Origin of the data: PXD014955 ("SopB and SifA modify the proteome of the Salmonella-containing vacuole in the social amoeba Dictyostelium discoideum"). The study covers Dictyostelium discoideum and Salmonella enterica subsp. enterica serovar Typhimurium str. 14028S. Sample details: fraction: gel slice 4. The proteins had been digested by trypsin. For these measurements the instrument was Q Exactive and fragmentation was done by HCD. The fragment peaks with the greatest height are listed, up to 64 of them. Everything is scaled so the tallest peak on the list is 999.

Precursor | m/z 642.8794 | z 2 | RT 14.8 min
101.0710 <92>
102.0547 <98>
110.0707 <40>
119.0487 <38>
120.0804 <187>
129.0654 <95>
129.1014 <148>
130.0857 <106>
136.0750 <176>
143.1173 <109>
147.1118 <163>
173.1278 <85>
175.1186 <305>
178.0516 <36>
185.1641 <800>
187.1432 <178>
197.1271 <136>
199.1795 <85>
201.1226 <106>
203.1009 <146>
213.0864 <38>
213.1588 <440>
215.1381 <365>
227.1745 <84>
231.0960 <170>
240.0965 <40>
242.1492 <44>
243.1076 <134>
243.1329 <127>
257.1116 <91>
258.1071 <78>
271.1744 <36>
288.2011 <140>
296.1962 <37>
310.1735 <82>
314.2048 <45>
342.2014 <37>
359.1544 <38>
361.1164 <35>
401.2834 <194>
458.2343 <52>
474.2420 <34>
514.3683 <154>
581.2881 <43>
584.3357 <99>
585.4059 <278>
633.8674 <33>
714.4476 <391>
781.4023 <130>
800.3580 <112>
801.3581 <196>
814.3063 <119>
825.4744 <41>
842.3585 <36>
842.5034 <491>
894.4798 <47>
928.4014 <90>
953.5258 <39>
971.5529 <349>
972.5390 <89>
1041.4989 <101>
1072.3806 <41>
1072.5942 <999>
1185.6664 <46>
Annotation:
175.12 → y1
288.20 → y2
401.28 → y3
514.37 → y4
585.41 → y5
714.45 → y6
842.50 → y7
971.55 → y8
1072.59 → y9
1185.67 → y10
213.16 → b2
314.20 → b3
271.17 → y2-NH3
825.47 → y7-NH3
953.53 → y8-H2O
584.34 → y10-H2O^2+
296.20 → b3-H2O
185.16 → a2
633.87 → parent-H2O^2+
187.14 → internal-LT-CO
197.13 → internal-LT-H2O
199.18 → internal-LL-CO
203.10 → internal-TE-CO
213.09 → internal-TE-H2O
215.14 → internal-LT
227.17 → internal-LL
231.10 → internal-TE
240.10 → internal-EQ-H2O
258.11 → internal-EQ
359.15 → internal-TEQ
101.07 → Imm-Q
102.05 → Imm-E
Peptide call: VLTEQEALLLR
Confidence: 99%
Modifications: none
Calculated mass: 1283.7449 Da
Error: -0.5 ppm
Explained intensity: 69%
Backbone bonds with an ion: 10 of 10
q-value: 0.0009
Source protein: Major vault protein alpha (mvpA, P34118)
Location: 326-336
Protein's organism: Dictyostelium discoideum
Observed mass: 1283.744 Da